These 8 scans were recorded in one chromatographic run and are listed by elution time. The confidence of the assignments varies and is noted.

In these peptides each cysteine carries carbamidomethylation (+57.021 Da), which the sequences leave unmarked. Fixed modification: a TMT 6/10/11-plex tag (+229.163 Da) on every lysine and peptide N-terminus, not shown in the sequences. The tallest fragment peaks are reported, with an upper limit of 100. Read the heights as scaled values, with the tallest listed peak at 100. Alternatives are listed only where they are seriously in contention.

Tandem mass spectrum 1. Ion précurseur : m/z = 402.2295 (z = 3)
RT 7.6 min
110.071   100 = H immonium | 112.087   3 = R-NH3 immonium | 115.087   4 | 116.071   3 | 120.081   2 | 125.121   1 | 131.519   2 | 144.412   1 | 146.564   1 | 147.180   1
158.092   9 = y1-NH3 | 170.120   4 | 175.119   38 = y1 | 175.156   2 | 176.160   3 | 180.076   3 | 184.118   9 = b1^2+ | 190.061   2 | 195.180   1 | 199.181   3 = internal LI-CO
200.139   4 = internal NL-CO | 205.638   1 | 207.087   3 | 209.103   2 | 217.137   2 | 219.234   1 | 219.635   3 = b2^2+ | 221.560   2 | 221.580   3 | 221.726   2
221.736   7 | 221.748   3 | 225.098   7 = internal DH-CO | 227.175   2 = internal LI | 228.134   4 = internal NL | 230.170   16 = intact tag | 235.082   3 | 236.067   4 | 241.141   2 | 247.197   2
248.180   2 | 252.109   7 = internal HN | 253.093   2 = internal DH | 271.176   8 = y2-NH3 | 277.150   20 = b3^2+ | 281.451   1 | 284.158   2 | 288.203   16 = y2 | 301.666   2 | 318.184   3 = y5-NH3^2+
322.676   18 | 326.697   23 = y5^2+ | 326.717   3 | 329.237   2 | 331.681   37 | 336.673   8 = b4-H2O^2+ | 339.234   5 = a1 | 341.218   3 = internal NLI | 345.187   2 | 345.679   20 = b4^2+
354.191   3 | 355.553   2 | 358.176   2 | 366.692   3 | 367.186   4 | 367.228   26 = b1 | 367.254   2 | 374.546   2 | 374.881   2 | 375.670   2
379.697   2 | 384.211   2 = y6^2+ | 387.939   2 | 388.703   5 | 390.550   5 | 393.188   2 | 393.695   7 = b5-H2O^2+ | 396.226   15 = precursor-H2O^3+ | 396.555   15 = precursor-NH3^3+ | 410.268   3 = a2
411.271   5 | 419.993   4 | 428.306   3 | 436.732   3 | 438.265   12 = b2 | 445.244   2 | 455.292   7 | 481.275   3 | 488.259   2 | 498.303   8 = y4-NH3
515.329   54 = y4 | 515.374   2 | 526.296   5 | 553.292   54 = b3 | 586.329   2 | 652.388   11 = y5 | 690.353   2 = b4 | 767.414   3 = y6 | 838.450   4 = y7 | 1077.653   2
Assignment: HADHNLIR 99%
Theoretical neutral mass: 1203.6675 Da; Precursor error: -0.7 ppm; Organism: Oceanidesulfovibrio marinus

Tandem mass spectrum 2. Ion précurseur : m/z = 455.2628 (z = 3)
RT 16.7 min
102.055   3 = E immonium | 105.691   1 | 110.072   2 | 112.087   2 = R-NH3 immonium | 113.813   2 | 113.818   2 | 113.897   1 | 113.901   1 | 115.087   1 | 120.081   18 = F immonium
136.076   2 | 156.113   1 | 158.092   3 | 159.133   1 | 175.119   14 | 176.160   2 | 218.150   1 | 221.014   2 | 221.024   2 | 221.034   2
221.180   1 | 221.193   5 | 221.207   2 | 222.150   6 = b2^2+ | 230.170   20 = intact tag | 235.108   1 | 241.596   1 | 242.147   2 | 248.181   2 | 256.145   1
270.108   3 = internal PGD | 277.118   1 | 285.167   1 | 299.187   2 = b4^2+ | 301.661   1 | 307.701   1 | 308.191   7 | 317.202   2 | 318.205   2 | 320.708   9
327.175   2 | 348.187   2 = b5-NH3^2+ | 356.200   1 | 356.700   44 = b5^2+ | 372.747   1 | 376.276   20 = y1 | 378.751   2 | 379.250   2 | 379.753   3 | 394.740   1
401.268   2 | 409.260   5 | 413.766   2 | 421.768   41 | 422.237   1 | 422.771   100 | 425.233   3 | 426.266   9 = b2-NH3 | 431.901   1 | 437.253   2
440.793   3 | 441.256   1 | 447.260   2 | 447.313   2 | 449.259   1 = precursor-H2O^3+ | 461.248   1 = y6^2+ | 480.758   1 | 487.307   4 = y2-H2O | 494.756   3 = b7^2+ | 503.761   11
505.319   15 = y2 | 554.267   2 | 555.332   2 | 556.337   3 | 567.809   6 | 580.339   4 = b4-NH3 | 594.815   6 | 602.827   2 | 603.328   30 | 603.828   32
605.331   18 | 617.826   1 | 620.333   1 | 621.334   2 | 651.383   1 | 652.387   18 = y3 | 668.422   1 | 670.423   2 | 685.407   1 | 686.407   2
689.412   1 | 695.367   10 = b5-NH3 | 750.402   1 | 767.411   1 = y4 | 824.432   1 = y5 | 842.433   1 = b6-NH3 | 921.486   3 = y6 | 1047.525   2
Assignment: GRPGDFEK 99%
Theoretical neutral mass: 1362.7661 Da; Precursor error: +0.3 ppm

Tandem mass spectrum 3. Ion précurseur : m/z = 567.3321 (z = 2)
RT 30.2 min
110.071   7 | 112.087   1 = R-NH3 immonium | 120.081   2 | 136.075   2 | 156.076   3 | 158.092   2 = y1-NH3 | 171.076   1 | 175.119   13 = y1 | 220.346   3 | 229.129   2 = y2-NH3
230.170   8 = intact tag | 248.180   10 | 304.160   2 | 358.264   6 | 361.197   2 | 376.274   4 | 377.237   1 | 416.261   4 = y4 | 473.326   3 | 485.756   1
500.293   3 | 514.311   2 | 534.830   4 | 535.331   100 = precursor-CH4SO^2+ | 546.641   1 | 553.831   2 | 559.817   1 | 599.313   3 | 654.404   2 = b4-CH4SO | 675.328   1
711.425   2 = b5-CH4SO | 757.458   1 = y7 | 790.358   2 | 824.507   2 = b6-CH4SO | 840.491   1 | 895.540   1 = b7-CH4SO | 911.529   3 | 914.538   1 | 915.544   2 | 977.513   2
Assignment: M[Oxidation]VLEGLAR 90%
Theoretical neutral mass: 1132.6477 Da; Precursor error: +1.7 ppm

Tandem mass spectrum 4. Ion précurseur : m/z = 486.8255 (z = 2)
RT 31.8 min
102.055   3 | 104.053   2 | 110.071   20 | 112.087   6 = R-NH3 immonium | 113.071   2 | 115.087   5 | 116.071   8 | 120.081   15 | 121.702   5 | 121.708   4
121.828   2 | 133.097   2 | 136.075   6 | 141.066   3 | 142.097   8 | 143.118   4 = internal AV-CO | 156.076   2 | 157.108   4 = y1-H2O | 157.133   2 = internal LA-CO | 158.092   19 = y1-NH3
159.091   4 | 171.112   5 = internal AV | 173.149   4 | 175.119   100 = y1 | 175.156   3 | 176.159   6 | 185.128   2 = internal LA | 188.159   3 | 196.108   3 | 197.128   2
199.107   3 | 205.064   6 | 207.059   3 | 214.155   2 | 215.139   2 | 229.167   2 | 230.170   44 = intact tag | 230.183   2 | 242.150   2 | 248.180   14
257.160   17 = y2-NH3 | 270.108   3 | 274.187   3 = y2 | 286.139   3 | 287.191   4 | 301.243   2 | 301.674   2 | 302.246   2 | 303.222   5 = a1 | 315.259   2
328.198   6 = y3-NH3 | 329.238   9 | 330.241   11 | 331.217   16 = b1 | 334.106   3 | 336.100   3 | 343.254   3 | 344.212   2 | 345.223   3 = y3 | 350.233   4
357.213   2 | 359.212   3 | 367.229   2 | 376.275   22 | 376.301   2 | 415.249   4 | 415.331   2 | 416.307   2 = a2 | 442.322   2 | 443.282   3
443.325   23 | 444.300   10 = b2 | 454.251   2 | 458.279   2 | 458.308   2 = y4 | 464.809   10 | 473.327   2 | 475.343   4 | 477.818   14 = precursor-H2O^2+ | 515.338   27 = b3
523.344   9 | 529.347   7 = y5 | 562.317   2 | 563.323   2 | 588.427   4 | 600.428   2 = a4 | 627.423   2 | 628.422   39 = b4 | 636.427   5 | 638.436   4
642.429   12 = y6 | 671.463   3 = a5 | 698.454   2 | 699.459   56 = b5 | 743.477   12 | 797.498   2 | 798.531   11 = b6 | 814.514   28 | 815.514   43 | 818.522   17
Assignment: TLALAVR 50%; else TLAIAVR 50%
The sequence fits with Ile and with Leu.

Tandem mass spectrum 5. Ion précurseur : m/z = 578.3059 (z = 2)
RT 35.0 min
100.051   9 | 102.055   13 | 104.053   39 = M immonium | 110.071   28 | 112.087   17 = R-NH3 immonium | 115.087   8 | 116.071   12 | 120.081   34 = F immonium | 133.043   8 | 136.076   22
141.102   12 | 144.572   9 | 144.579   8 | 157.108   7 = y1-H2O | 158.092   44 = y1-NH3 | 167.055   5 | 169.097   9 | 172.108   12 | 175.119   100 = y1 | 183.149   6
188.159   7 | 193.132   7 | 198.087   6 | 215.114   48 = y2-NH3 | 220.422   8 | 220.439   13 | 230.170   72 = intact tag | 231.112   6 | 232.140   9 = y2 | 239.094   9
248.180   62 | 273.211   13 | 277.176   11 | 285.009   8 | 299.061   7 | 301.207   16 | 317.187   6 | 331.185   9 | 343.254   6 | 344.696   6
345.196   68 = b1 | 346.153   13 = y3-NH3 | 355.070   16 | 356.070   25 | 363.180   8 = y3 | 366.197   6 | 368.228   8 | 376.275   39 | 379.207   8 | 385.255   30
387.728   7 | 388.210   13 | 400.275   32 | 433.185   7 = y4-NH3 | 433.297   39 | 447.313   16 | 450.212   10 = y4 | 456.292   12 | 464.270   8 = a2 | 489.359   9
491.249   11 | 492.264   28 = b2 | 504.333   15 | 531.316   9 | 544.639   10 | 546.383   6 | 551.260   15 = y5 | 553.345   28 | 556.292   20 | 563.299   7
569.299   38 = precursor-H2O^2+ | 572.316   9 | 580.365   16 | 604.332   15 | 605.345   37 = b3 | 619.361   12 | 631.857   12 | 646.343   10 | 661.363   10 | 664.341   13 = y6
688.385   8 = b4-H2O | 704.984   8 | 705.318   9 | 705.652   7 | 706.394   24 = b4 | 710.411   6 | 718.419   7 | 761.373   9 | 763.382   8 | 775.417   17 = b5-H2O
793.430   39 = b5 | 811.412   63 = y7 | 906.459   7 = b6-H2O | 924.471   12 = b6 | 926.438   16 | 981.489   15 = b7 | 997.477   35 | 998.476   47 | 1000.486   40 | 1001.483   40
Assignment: DFLTSMGR 99%
Theoretical neutral mass: 1154.5957 Da; Precursor error: +1.4 ppm

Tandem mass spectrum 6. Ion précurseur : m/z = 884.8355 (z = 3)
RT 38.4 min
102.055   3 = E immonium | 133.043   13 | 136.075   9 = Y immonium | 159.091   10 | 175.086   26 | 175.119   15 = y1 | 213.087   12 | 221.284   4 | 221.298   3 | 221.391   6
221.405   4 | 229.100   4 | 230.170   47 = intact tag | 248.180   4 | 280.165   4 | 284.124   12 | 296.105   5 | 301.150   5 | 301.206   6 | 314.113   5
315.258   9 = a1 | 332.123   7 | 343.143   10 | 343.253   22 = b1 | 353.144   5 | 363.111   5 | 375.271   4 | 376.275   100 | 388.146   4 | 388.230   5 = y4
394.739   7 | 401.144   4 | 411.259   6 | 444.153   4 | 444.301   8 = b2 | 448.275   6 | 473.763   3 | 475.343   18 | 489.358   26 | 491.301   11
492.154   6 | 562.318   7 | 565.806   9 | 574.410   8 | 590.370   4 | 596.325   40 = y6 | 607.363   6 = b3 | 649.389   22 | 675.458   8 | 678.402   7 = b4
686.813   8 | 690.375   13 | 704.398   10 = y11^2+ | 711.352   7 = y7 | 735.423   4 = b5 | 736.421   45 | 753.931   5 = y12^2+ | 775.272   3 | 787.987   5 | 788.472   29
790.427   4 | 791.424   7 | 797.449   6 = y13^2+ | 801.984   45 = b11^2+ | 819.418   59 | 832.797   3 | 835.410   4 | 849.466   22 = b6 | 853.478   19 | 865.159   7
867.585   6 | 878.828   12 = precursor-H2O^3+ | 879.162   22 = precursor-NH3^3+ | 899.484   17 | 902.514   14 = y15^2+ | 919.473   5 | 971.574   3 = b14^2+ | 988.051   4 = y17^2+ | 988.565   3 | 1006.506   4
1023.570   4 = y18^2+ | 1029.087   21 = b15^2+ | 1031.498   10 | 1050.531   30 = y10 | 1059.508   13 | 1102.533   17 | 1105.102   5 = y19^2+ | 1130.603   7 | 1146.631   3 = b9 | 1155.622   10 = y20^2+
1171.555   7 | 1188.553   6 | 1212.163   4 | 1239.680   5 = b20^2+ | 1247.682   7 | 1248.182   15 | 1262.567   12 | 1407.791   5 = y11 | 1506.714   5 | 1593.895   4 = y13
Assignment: LTYAGNPLSVKPLEDAHGGVR 99%
Theoretical neutral mass: 2651.4801 Da; Precursor error: +1.7 ppm; Organism: Oceanidesulfovibrio marinus

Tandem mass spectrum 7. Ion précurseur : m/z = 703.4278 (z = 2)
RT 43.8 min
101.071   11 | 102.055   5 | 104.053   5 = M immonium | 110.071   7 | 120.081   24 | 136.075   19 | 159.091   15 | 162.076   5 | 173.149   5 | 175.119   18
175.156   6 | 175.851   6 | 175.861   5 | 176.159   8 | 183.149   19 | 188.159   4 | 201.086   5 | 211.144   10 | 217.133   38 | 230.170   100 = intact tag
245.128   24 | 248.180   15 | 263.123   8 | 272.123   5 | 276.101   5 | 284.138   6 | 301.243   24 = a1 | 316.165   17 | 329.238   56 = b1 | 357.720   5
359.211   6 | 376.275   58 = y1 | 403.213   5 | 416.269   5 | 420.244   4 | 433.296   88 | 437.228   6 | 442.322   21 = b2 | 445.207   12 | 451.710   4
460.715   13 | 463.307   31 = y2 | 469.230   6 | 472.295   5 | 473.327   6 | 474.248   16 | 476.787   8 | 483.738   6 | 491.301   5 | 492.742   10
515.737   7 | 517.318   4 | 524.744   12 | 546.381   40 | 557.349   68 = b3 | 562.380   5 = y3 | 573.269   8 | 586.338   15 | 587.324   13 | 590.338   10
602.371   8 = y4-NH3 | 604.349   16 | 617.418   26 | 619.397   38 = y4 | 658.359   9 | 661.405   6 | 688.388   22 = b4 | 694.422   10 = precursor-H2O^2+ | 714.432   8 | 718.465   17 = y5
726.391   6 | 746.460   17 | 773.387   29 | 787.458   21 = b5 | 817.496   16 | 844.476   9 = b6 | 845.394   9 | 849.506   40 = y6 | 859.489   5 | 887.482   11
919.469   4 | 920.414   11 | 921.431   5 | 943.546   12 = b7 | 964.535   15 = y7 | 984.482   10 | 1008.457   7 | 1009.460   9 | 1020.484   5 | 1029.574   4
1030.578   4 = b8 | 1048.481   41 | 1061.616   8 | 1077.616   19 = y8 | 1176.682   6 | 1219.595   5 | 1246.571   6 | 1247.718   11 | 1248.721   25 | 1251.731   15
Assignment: VLDMVGVSK 99%
Theoretical neutral mass: 1404.8416 Da; Precursor error: -0.4 ppm; Organism: Oceanidesulfovibrio marinus
Probable co-eluting peptide: EIDADM[Oxidation]QPFAEALGK [z=3] - y2 433.30, b2 472.30, y3 546.38, b3 587.32, y4 617.42, b4 658.36, y5 746.46, b5 773.39, y6 817.50, b7 1048.48, y8 1061.62

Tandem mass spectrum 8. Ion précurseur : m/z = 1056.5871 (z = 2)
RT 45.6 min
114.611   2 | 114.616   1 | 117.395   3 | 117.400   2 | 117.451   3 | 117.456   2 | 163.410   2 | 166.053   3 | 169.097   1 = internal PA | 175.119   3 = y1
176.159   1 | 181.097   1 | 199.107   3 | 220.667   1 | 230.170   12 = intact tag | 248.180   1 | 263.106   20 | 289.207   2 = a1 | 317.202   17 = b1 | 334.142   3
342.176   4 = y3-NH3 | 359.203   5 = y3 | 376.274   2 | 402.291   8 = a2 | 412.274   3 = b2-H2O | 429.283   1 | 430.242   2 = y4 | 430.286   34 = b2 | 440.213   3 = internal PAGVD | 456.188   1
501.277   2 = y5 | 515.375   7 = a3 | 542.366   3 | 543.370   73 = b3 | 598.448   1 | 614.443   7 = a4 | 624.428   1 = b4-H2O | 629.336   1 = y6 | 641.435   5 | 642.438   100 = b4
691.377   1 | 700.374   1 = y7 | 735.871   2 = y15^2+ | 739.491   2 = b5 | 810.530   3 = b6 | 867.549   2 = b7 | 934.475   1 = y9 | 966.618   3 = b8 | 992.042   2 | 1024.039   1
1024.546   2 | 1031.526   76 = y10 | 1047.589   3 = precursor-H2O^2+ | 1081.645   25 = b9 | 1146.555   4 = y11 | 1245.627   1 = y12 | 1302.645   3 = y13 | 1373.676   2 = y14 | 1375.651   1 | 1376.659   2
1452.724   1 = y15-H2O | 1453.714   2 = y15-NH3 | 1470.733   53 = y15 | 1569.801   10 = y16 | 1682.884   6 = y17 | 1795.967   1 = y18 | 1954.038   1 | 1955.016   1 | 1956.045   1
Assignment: SIIVPAGVDPSFAQAAPSR 99%
Theoretical neutral mass: 2111.1578 Da; Precursor error: +0.9 ppm

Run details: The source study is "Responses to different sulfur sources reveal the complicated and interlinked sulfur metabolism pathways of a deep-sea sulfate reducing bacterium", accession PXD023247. This one is from Oceanidesulfovibrio marinus. Cells lysed by sonication in 8 M urea; reduced, alkylated, trypsin digested; TMT labelled, pooled; high-pH reverse-phase fractionation; nanoLC-MS/MS on Q Exactive Plus, NSI positive mode, data-dependent acquisition. Experimental condition: run type: fraction series; strain: CS1; material: cells. The protease here was trypsin. Setup: Q Exactive Plus, HCD.